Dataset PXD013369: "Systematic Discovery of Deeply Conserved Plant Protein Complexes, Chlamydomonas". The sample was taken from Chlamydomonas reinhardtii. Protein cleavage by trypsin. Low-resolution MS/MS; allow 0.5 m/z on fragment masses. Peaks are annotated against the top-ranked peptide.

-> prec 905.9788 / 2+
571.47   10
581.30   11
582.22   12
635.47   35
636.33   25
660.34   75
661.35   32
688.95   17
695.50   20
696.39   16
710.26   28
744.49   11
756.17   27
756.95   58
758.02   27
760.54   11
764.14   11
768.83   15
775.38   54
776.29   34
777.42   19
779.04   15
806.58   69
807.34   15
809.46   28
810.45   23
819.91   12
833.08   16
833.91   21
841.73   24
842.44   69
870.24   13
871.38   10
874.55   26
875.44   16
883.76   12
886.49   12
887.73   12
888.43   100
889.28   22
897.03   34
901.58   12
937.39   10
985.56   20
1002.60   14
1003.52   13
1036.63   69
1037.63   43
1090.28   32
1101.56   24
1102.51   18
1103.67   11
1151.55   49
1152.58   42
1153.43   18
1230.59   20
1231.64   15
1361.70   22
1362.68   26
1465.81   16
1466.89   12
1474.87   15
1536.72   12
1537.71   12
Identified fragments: y7 (660.34), y8 (775.38), y9 (874.55), y10 (1002.60), y11 (1101.56), y12 (1230.59), y13 (1361.70), y14 (1474.87), y15^2 (806.58), b5 (581.30), b6 (710.26), b7 (809.46), b8 (937.39), b9 (1036.63), b10 (1151.55), b14 (1465.81), b15 (1536.72), b16^2 or y16-H2O^2 (833.08), prec-H2O^2 (897.03), y7 M+1 (661.35), y8 M+1 (776.29), y9 M+1 (875.44), b9 M+1 (1037.63), y11 M+1 (1102.51), b10 M+1 (1152.58), y12 M+1 (1231.64), b14 M+1 (1466.89), b15 M+1 (1537.71)
Leading candidate: KAHLMEVQVN[+0.9840]GGTVAQK
ID confidence: 0.99
Elemental formula: C77H131N23O25S
Calculated mass: 1809.9407 Da
Precursor mass error: +1.3 ppm
Explained intensity: 50%
Bonds covered: 11 of 16
Measured neutral mass: 1809.943 Da